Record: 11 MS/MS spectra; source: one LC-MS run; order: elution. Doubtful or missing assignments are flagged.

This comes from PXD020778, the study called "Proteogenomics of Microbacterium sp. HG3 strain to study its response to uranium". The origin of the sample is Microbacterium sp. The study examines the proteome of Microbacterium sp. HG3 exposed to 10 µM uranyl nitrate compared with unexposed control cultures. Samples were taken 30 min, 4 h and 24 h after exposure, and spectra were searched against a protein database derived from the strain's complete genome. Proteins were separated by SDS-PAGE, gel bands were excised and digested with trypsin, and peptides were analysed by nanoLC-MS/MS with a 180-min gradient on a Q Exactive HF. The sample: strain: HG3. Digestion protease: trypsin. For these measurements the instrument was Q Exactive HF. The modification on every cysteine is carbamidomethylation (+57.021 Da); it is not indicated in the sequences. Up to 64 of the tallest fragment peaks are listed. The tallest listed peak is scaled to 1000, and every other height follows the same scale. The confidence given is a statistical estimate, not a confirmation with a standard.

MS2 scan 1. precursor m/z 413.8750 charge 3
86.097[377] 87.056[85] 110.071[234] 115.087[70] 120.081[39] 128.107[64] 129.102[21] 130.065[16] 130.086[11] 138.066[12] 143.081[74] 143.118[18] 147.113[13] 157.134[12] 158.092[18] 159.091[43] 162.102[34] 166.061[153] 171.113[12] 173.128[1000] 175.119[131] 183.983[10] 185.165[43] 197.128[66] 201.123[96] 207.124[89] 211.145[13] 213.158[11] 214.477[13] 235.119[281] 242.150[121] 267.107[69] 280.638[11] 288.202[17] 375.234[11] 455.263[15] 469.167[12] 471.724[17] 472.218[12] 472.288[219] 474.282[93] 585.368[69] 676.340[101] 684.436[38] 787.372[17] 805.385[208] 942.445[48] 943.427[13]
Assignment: SLPHESDWIR - 0.99
Intensity explained: 69%
Fragment annotation: 175.12 y1; 288.20 y2; 474.28 y3; 676.34 y5; 805.39 y6; 942.45 y7; 471.72 y7^2; 201.12 b2; 158.09 y1-17; 787.37 y6-18; 173.13 a2; 207.12 internal PH-28; 211.15 internal LP; 235.12 internal PH; 267.11 internal HE; 469.17 internal HESD; 86.10 imm. L/I; 110.07 imm. H; 159.09 imm. W

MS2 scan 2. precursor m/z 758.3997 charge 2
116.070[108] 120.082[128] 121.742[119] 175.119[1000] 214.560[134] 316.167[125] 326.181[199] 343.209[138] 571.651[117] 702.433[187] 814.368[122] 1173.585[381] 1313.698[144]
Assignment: STPEGARDFLVPAR - 0.60
Fragment annotation: 175.12 y1; 343.21 y3; 702.43 y6; 814.37 b8; 1173.59 b11; 326.18 y3-17; 120.08 imm. F

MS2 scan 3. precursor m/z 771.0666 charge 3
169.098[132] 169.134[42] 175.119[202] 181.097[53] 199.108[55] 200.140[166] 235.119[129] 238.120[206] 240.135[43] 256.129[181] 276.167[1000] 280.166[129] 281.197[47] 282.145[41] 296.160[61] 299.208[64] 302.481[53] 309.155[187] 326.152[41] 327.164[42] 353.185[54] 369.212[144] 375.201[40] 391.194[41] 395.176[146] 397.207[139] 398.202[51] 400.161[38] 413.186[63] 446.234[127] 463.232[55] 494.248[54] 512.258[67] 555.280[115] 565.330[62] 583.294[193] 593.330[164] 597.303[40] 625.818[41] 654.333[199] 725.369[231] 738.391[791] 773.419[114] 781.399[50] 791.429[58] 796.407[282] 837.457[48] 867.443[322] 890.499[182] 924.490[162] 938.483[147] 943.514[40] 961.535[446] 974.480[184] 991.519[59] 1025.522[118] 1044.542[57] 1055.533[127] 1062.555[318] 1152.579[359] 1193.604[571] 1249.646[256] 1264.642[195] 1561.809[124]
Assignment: AKVYSQASVGAPPMSVPHLDTR - 0.99
Intensity explained: 39%
Fragment annotation: 175.12 y1; 276.17 y2; 391.19 y3; 738.39 y6; 837.46 y7; 924.49 y8; 1055.53 y9; 1152.58 y10; 1249.65 y11; 200.14 b2; 299.21 b3; 991.52 b10; 1062.56 b11; 281.20 b3-18; 1044.54 b11-18; 326.15 internal PPM; 413.19 internal PPMS; 463.23 internal PHLD; 512.26 internal PPMSV
Likely co-fragmented peptide: SAPPTTPVPTVAPASAAAAAHAAER/3 at m/z 771.41, with 256.13 b3; 353.19 b4; 375.20 y3; 446.23 y4; 555.28 b6; 583.29 y5; 654.33 y6; 725.37 y7; 796.41 y8; 867.44 y9; 938.48 y10; 1193.60 y13; 1264.64 y14; 1561.81 y17

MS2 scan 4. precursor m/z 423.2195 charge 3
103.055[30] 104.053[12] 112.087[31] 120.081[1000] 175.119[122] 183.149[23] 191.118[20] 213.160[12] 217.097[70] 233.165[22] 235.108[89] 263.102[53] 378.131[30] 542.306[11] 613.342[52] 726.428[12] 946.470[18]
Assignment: FDDFIALRDR - 0.90
Intensity explained: 87%
Fragment annotation: 175.12 y1; 263.10 b2; 378.13 b3; 542.31 y4-17; 613.34 y5-17; 726.43 y6-17; 235.11 a2; 112.09 imm. R-17; 120.08 imm. F

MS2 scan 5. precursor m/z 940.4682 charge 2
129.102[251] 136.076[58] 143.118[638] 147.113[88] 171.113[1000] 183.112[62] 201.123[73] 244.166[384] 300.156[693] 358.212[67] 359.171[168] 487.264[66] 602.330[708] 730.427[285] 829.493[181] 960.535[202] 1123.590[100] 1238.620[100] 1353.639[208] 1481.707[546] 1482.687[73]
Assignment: GLEVGADDYMVKPFNPK - 0.99
Intensity explained: 96%
Fragment annotation: 147.11 y1; 244.17 y2; 358.21 y3; 602.33 y5; 730.43 y6; 829.49 y7; 960.54 y8; 1123.59 y9; 1238.62 y10; 1353.64 y11; 1481.71 y13; 171.11 b2; 300.16 b3; 129.10 y1-18; 487.26 y4-18; 143.12 a2; 359.17 internal PFN; 136.08 imm. Y

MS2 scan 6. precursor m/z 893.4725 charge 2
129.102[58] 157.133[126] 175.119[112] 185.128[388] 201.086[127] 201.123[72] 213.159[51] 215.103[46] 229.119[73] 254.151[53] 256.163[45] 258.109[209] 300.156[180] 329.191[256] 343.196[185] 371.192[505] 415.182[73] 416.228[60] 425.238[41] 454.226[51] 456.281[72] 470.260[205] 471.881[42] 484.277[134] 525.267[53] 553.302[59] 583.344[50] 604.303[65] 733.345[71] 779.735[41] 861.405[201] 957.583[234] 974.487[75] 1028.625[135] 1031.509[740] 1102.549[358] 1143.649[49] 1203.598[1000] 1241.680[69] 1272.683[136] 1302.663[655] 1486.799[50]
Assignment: IAADIVTAGLQESTSPGR - 0.99
Intensity explained: 79%
Fragment annotation: 175.12 y1; 329.19 y3; 416.23 y4; 604.30 y6; 733.35 y7; 861.41 y8; 974.49 y9; 1031.51 y10; 1102.55 y11; 1203.60 y12; 1302.66 y13; 185.13 b2; 256.16 b3; 371.19 b4; 484.28 b5; 583.34 b6; 157.13 a2; 343.20 a4; 456.28 a5; 201.12 internal VT; 213.16 internal IV; 229.12 internal DI; 258.11 internal QE; 300.16 internal ADI

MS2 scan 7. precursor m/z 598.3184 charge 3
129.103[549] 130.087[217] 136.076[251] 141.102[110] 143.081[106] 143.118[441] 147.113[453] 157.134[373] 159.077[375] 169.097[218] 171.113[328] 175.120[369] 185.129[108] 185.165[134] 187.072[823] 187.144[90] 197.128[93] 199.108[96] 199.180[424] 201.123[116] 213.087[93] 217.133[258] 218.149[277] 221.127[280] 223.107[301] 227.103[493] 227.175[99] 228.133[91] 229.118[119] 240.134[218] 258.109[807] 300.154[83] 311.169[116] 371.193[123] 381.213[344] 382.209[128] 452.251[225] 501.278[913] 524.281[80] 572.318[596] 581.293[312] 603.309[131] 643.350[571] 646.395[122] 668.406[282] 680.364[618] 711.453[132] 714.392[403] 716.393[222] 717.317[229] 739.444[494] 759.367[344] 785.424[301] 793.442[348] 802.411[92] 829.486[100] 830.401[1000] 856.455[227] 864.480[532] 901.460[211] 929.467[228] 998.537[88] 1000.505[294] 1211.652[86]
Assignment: LTGRSDEAVALVEAYAK - 0.99
Intensity explained: 35%
Fragment annotation: 147.11 y1; 218.15 y2; 381.21 y3; 452.25 y4; 581.29 y5; 680.36 y6; 793.44 y7; 864.48 y8; 759.37 b7; 830.40 b8; 929.47 b9; 1000.51 b10; 129.10 y1-18; 130.09 y1-17; 201.12 y2-17; 197.13 b2-18; 187.14 a2; 802.41 a8; 300.15 internal EAV; 136.08 imm. Y
Likely co-fragmented peptide: DAALNPAAAAAAAAAAPASAR/3 at m/z 598.31, with 175.12 y1; 187.07 b2; 258.11 b3; 371.19 b4; 501.28 y5; 572.32 y6; 643.35 y7; 714.39 y8; 785.42 y9; 998.54 y12; 1211.65 y15

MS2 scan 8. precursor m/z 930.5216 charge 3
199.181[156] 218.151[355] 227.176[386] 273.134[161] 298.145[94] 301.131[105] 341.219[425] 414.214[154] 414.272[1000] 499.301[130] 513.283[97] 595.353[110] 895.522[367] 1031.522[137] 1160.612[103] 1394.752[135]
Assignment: LLNWLVDVTVNKPHGAHPGVIDPVAK - 0.60
Fragment annotation: 218.15 y2; 414.27 y4; 895.52 y9; 1394.75 y14; 227.18 b2; 341.22 b3; 199.18 a2; 273.13 internal NW-28; 301.13 internal NW; 414.21 internal LNW; 513.28 internal NWLV

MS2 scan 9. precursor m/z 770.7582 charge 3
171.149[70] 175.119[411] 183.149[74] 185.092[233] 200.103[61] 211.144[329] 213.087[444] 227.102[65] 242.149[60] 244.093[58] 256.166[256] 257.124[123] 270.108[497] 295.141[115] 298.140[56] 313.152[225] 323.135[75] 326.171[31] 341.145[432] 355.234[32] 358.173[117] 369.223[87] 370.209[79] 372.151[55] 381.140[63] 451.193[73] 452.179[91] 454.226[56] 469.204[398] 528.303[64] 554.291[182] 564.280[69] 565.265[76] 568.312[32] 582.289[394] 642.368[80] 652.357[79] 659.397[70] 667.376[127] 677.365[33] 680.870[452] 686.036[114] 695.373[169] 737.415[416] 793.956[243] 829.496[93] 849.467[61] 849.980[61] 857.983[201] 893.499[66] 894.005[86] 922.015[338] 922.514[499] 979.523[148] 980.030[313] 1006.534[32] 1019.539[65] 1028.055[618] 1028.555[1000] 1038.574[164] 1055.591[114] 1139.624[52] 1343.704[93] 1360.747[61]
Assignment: AALPDGAQLLGFTPEAVGTAVRR - 0.99
Intensity explained: 73%
Fragment annotation: 175.12 y1; 659.40 y6; 829.50 y8; 1055.59 y10; 528.30 y10^2; 652.36 y12^2; 1360.75 y13; 680.87 y13^2; 737.42 y14^2; 793.96 y15^2; 857.98 y16^2; 893.50 y17^2; 922.02 y18^2; 979.52 y19^2; 1028.06 y20^2; 256.17 b3; 642.37 y6-17; 1038.57 y10-17; 1139.62 y11-17; 1343.70 y13-17; 849.47 y16-17^2; 1019.54 y20-17^2; 244.09 internal DGA; 257.12 internal GAQ; 270.11 internal PDG; 298.14 internal PEA; 326.17 internal LPD; 341.15 internal PDGA; 355.23 internal QLL; 370.21 internal GAQL; 372.15 internal DGAQ; 454.23 internal PEAVG; 469.20 internal PDGAQ; 582.29 internal PDGAQL; 894.01 y17^2 13C; 922.51 y18^2 13C; 980.03 y19^2 13C; 1028.56 y20^2 13C

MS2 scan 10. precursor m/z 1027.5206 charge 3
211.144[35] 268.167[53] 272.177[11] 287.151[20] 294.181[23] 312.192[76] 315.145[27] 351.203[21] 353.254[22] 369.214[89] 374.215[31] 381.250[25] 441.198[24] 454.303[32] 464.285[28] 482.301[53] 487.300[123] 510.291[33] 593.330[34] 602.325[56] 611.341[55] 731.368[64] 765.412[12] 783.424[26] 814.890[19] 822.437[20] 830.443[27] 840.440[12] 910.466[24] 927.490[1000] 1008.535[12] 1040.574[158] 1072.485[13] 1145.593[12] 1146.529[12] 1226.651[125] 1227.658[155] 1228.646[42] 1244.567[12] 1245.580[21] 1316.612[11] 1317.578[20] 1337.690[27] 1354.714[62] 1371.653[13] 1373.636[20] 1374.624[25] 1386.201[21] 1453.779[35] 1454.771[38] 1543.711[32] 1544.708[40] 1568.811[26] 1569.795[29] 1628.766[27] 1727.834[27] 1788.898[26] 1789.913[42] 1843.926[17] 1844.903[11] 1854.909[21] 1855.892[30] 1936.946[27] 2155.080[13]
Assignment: TPIGLETAGPAHFGYDVQWIPVEDIAQR - 0.99
Intensity explained: 84%
Fragment annotation: 374.22 y3; 487.30 y4; 602.33 y5; 731.37 y6; 830.44 y7; 927.49 y8; 1040.57 y9; 1226.65 y10; 1354.71 y11; 1453.78 y12; 1568.81 y13; 1788.90 y15; 312.19 b3; 369.21 b4; 482.30 b5; 611.34 b6; 783.42 b8; 840.44 b9; 1008.54 b11; 1145.59 b12; 1854.91 b18; 910.47 y8-17; 1337.69 y11-17; 294.18 b3-18; 351.20 b4-18; 464.29 b5-18; 593.33 b6-18; 765.41 b8-18; 822.44 b9-18; 454.30 a5; 211.14 internal PI; 268.17 internal PIG; 287.15 internal QW-28; 315.15 internal QW; 381.25 internal PIGL; 441.20 internal PVED; 510.29 internal PIGLE; 1227.66 y10 13C; 1454.77 y12 13C; 1789.91 y15 13C

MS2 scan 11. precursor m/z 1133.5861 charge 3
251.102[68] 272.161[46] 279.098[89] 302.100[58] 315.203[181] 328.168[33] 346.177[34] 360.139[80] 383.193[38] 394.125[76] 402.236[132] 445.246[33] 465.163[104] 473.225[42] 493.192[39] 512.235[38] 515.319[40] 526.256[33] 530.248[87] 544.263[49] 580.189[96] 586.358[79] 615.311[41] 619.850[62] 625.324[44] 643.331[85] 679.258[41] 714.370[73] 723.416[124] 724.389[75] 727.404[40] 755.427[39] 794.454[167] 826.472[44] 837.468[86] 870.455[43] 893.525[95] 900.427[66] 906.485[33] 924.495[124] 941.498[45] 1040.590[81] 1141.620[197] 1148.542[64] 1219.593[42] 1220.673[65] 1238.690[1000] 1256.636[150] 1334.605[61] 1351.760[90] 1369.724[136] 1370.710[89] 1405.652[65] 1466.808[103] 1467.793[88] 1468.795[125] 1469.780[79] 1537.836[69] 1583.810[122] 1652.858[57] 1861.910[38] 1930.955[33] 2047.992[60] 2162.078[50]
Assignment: AVTEELAGEKIDIVDYDADLPTFVAHALSPAK - 0.99
Intensity explained: 77%
Fragment annotation: 315.20 y3; 402.24 y4; 515.32 y5; 586.36 y6; 723.42 y7; 794.45 y8; 893.53 y9; 1040.59 y10; 1238.69 y12; 619.85 y12^2; 1351.76 y13; 1466.81 y14; 1537.84 y15; 1652.86 y16; 1930.96 y18; 272.16 b3; 530.25 b5; 643.33 b6; 714.37 b7; 900.43 b9; 1141.62 b11; 1256.64 b12; 1369.72 b13; 1468.80 b14; 1583.81 b15; 1861.91 b17; 2047.99 b19; 1220.67 y12-18; 383.19 b4-18; 512.24 b5-18; 625.32 b6-18; 251.10 internal DY-28; 279.10 internal DY; 302.10 internal DAD; 328.17 internal PTF-18; 346.18 internal PTF; 360.14 internal TEE; 394.13 internal DYD; 445.25 internal PTFV; 465.16 internal DYDA; 473.23 internal TEEL; 493.19 internal VDYD